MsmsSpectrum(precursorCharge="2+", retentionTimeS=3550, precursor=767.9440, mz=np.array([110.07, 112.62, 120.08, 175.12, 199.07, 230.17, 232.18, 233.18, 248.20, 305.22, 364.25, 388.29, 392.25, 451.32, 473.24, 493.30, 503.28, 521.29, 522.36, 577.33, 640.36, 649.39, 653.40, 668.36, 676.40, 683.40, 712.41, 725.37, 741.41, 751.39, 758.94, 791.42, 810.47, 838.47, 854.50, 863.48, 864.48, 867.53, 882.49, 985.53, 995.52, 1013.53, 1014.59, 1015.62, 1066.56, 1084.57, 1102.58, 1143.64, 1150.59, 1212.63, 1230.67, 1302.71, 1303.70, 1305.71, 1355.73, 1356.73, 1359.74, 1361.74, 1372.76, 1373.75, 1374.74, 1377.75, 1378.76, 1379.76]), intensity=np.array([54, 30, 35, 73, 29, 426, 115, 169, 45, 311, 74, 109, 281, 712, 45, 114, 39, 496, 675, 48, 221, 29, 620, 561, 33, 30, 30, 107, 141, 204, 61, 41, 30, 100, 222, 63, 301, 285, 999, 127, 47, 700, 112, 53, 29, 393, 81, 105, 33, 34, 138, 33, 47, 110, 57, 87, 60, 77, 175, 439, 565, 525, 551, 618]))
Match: (tmtpro)-SEFTLMAK(tmtpro) (0.99)
Mods: a TMTpro tag on the N-terminus and a TMTpro tag on K8
Explained intensity: 59%
Backbone bonds with an ion: 6 of 7
From protein: Syntaxin-5 (STX5, Q13190)
Residues: 92-99
Organism: Homo sapiens
Measured neutral mass: 1533.873 Da
Residues the ladder does not order: T4-L5
Peak assignments: 451.32: y1, 522.36: y2, 653.40: y3, 867.53: y5, 1014.59: y6, 1143.64: y7, 392.25: b1, 521.29: b2, 668.36: b3, 882.49: b5, 1013.53: b6, 1084.57: b7, 503.28: b2-H2O, 751.39: b4-H2O, 864.48: b5-H2O, 995.52: b6-H2O, 1066.56: b7-H2O, 364.25: a1, 493.30: a2, 640.36: a3, 854.50: a5, 985.53: a6, 758.94: precursor-H2O 2+, 120.08: F immonium, 305.22: cleaved tag

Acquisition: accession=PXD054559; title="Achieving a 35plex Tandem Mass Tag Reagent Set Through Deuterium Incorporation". This sample is of Homo sapiens origin. Sample details: material: cells. Digested with trypsin. Fragmented by HCD.